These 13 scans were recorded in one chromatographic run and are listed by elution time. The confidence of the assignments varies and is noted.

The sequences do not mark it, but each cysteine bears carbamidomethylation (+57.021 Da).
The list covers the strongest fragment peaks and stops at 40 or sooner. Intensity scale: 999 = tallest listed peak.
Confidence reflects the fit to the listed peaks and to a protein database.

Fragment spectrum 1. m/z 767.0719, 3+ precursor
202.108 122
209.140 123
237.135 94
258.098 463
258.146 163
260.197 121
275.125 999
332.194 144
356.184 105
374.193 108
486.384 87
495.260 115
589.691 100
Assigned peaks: 332.194 y3, 495.260 y4, 275.125 b2, 374.193 b3, 237.135 b4 2+, 258.146 y2-NH3, 356.184 b3-H2O
Peptide: HHVVM[Oxidation]LYTDRPGIVAVYGQK
Probability correct: 0.90

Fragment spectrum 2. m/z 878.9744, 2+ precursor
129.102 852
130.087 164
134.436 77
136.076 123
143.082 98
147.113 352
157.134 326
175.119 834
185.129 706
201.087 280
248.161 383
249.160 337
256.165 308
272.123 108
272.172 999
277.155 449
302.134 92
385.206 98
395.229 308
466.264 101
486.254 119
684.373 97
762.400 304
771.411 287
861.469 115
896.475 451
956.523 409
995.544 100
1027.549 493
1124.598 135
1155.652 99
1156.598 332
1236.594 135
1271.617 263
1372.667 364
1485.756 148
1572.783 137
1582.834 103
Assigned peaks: 175.119 y1, 896.475 y7, 995.544 y8, 1124.598 y9, 277.155 b2, 762.400 b6, 861.469 b7, 1582.834 b13, 1236.594 y10-NH3, 249.160 a2, 136.076 Imm-Y
Peptide: LYVKEEVPFYTGRR
Probability correct: 0.90
Likely also present: IAAETDEAGKSAFAFTK/2 at m/z 878.94, with 147.113 y1, 185.129 b2, 248.161 y2, 256.165 b3, 385.206 b4, 395.229 y3, 466.264 y4, 486.254 b5, 684.373 y6, 956.523 y9, 1156.598 y11

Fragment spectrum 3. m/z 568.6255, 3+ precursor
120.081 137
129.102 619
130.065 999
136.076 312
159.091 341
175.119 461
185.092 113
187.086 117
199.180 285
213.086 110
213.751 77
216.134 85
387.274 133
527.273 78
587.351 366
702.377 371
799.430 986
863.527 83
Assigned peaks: 175.119 y1, 387.274 y3, 587.351 y5, 702.377 y6, 799.430 y7, 216.134 b2, 185.092 int. PD-CO, 213.086 int. PD, 159.091 Imm-W
Peptide: SKTTEAWTPDAELVR
Probability correct: 0.90

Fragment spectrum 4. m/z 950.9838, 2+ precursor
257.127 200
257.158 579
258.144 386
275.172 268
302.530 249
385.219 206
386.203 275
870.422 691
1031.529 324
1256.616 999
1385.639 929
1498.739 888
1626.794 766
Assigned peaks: 275.172 y2, 1031.529 y9, 870.422 b8, 1256.616 b12, 1385.639 b13, 1498.739 b14, 1626.794 b15, 257.158 y2-H2O, 385.219 y3-H2O, 386.203 y3-NH3, 258.144 a3
Peptide: AVDALREDGTLDELQQK
Probability correct: 0.90

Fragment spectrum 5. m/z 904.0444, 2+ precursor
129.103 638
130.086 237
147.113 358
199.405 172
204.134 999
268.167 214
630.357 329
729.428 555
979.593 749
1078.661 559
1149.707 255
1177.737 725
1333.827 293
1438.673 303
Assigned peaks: 147.113 y1, 204.134 y2, 630.357 y7, 729.428 y8, 979.593 b9, 1078.661 b10, 1177.737 b11, 1333.827 b13, 129.103 y1-H2O, 130.086 y1-NH3, 268.167 int. PAV
Peptide: LTERPAVVLVVGVNGVGK
Probability correct: 0.90

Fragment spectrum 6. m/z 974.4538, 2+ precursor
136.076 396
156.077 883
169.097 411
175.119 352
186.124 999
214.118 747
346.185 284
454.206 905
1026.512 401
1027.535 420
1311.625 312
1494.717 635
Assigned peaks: 156.077 y1, 454.206 y4, 1311.625 y12, 1494.717 b13
Peptide: WPDHTPSQIDLGFPSNH
Probability correct: 0.60

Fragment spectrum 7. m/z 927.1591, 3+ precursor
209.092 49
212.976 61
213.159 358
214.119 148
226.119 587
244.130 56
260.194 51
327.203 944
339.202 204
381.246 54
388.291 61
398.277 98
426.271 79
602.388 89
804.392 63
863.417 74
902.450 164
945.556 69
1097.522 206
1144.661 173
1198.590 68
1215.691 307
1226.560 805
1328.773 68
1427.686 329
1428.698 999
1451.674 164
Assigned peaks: 260.194 y2, 388.291 y3, 602.388 y5, 945.556 y8, 1144.661 y10, 1215.691 y11, 1328.773 y12, 1097.522 b11, 1226.560 b12, 1451.674 b14, 339.202 int. PQI
Peptide: [Gln->pyro-Glu]-QISAEREATGAEPQIAAQTEIVDKLK
Probability correct: 0.90
Likely also present: IVNVPEDLAPDELTAEK/2 at m/z 926.98, with 213.159 b2, 327.203 b3, 426.271 b4, 902.450 y8, 1427.686 y13

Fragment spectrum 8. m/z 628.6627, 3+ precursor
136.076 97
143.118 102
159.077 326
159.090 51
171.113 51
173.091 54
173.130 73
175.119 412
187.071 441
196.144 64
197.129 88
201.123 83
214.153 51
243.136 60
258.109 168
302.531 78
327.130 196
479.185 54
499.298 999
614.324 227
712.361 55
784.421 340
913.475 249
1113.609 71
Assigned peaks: 175.119 y1, 499.298 y5, 187.071 b2, 258.109 b3, 327.130 b4-H2O, 159.077 a2, 143.118 int. IG-CO, 171.113 int. IG, 173.130 int. SI-CO, 201.123 int. SI
Peptide: DAASIGVNASLTGIDPAGVR
Probability correct: 0.90

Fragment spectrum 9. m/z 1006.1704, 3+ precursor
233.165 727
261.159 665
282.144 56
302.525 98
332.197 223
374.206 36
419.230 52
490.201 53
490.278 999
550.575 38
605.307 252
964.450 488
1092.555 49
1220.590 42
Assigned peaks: 490.278 y4, 605.307 y5, 964.450 y8, 1092.555 y9, 1220.590 y10, 261.159 b2, 332.197 b3, 419.230 b4, 233.165 a2
Peptide: FLASPTTGSATLFM[Oxidation]NLQQKPFDDPAFR
Probability correct: 0.90

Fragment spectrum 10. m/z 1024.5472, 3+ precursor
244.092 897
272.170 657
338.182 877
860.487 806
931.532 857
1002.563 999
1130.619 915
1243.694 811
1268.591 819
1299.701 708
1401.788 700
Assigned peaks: 860.487 y8, 931.532 y9, 1002.563 y10, 1130.619 y11, 1243.694 y12, 1401.788 y14, 244.092 b3, 1299.701 b13
Peptide: DGALSADKTLDIVAQTASALQAAHAAGLVHR
Probability correct: 0.90

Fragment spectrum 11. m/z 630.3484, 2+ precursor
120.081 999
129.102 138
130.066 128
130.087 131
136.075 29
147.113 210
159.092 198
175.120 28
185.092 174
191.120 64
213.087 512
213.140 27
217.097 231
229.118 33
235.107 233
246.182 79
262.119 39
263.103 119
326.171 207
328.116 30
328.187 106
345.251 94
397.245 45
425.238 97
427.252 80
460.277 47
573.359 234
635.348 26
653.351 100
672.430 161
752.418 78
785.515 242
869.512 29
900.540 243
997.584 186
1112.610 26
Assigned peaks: 147.113 y1, 246.182 y2, 345.251 y3, 460.277 y4, 573.359 y5, 672.430 y6, 785.515 y7, 900.540 y8, 263.103 b2, 129.102 y1-H2O, 130.087 y1-NH3, 235.107 a2, 185.092 int. DP-CO, 213.087 int. DP, 229.118 int. DL, 326.171 int. PDL, 328.116 int. DPD, 328.187 int. DLV, 425.238 int. PDLV, 653.351 int. PDLVLD, 120.081 Imm-F
Peptide: FDPDLVLDVVK
Probability correct: 0.99

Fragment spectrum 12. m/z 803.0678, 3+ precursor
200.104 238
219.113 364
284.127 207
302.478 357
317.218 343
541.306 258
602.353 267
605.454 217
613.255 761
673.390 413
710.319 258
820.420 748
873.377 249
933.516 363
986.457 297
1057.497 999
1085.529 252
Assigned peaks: 317.218 y3, 602.353 y6, 673.390 y7, 820.420 y8, 933.516 y9, 284.127 b3, 613.255 b7, 710.319 b8, 873.377 b9, 986.457 b10, 1057.497 b11, 200.104 int. AQ, 219.113 int. AF
Peptide: APDASGNPYLAFAAQLM[Oxidation]AGLDGIK
Probability correct: 0.65
Close rivals: APDASGNPYLAFAAQLM[Oxidation]AGIDGIK (0.20)

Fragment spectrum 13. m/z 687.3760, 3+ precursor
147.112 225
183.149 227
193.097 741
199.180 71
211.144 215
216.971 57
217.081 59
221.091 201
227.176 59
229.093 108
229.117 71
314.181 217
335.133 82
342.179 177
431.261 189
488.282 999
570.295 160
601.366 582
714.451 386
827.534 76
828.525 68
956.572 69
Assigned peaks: 147.112 y1, 431.261 y5, 488.282 y6, 601.366 y7, 714.451 y8, 827.534 y9, 956.572 y10, 221.091 b2, 335.133 b3, 193.097 a2, 183.149 int. PI-CO, 199.180 int. LL-CO, 211.144 int. PI, 217.081 int. SE, 227.176 int. LL, 229.093 int. GGGG, 229.117 int. ID, 570.295 int. PIMID
Peptide: GYNPIMIDLSELLLGGGGIK
Probability correct: 0.90

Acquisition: Species: Microbacterium sp. Sample conditions: strain: HG3. Digestion was done with trypsin. Instrument: Q Exactive HF.